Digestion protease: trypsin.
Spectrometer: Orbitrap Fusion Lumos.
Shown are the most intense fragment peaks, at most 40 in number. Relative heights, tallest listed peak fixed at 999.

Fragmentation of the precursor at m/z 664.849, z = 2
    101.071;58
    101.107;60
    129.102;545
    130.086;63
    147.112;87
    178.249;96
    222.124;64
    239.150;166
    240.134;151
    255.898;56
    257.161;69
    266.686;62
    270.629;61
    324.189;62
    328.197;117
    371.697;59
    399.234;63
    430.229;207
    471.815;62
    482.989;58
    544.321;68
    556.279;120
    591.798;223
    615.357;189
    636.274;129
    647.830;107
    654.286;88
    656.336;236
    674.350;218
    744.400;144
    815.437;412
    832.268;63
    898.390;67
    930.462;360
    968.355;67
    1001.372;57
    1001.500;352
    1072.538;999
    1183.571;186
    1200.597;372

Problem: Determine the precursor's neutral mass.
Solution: Result 1327.683 Da; calc: (m/z − 1.00728) × 2.

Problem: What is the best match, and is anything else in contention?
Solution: KQAADAEALQQR (confident, 99%)

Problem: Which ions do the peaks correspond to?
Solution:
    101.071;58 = imm Q
    101.107;60 = a1
    129.102;545 = none
    130.086;63 = none
    147.112;87 = none
    178.249;96 = none
    222.124;64 = none
    239.150;166 = b2-H2O
    240.134;151 = b2-NH3
    255.898;56 = none
    257.161;69 = b2
    266.686;62 = none
    270.629;61 = none
    324.189;62 = none
    328.197;117 = b3
    371.697;59 = none
    399.234;63 = b4
    430.229;207 = none
    471.815;62 = none
    482.989;58 = none
    544.321;68 = y4
    556.279;120 = none
    591.798;223 = y11-H2O++
    615.357;189 = y5
    636.274;129 = none
    647.830;107 = none
    654.286;88 = none
    656.336;236 = parent-NH3++
    674.350;218 = none
    744.400;144 = y6
    815.437;412 = y7
    832.268;63 = none
    898.390;67 = none
    930.462;360 = y8
    968.355;67 = none
    1001.372;57 = none
    1001.500;352 = y9
    1072.538;999 = y10
    1183.571;186 = y11-NH3
    1200.597;372 = y11

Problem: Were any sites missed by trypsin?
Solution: Uncut after K1; total 1.

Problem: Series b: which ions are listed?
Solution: b2, b3 and b4.